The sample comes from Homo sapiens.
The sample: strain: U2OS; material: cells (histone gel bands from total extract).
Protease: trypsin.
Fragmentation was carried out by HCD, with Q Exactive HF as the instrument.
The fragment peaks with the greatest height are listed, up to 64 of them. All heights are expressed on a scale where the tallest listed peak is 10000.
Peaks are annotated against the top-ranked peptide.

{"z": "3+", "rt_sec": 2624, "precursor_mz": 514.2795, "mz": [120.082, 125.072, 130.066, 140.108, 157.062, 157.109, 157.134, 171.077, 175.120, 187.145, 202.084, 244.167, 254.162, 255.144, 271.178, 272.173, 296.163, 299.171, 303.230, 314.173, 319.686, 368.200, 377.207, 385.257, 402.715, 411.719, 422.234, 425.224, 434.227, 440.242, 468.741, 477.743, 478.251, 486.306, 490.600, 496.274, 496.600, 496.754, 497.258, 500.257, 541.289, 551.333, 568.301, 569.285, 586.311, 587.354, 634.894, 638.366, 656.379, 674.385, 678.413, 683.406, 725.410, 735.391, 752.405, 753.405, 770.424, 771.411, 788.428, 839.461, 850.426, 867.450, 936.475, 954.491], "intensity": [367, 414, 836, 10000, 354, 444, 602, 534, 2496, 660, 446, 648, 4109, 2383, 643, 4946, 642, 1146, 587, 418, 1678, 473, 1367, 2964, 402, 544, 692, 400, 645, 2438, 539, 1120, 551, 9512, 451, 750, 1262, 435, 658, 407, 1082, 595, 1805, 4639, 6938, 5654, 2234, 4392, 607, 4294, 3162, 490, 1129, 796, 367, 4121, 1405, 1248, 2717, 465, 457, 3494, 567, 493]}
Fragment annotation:
486.306  y4
587.354  y5
272.173  y2
569.285  b4
674.385  y6
753.405  b5
254.162  b2
867.450  b6
385.257  y3
788.428  y7
175.120  y1
440.242  b3
255.144  y2-NH3
770.424  y7-H2O
377.207  b5 2+
299.171  int(K[Propionyl]N)
725.410  a5
477.743  b7 2+
541.289  a4
735.391  b5-H2O
422.234  b3-H2O
434.227  b6 2+
271.178  int(K[Propionyl]N-CO)
296.163  int(EK[Propionyl]-H2O)
656.379  y6-H2O
936.475  b7-H2O
468.741  b7-H2O 2+
954.491  b7
368.200  b5-H2O 2+
839.461  a6
850.426  b6-NH3
202.084  int(NS)
157.109  y1-H2O
314.173  int(EK[Propionyl])
425.224  b6-H2O 2+
Possible peptides:
1. RPWEK[Propionyl]NSTTLPR [0.90]
Elemental formula: C68H109N21O20; Theoretical neutral mass: 1539.8158 Da; Intensity explained: 62%; Backbone bonds with an ion: 10 of 11; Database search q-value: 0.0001; From protein: Vasodilator-stimulated phosphoprotein (VASP, P50552); Location: 308-319; Species: Homo sapiens; Observed mass: 1539.817 Da